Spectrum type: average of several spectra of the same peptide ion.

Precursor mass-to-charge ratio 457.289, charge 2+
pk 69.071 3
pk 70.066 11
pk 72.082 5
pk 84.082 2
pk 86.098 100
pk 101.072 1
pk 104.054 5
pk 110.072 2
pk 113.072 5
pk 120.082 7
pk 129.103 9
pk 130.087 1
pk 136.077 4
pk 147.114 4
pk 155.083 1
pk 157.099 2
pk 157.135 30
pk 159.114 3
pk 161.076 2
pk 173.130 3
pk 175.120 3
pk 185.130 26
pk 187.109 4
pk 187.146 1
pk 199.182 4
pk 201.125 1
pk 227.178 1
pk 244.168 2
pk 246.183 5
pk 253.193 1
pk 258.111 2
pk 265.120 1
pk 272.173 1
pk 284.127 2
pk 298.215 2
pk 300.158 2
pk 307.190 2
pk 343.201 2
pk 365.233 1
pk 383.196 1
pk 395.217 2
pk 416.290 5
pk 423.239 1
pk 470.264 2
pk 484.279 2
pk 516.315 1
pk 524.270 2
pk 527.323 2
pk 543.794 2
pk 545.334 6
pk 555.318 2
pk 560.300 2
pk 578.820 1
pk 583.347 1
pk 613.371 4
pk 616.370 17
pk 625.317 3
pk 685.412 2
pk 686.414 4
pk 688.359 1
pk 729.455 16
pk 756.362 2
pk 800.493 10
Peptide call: IAIAEGLVK
Probability: 0.99
PTMs: none
Monoisotopic mass: 912.5644 Da
Bonds covered: 8 of 8
Labelled peaks:
- Imm-V, 72.082
- Imm-K-17, 84.082
- Imm-L/I, 86.098
- y1-18, 129.103
- y1-17, 130.087
- y1, 147.114
- a2, 157.135
- b2, 185.130
- y2, 246.183
- internal-AEG, 258.111
- b3, 298.215
- internal-EGL, 300.158
- y7^2+, 365.233
- y4, 416.290
- y5-18, 527.323
- y5, 545.334
- b6, 555.318
- y6, 616.370
- y7, 729.455
- y8, 800.493

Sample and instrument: organism=Escherichia coli. The technique used to fragment the peptides was HCD.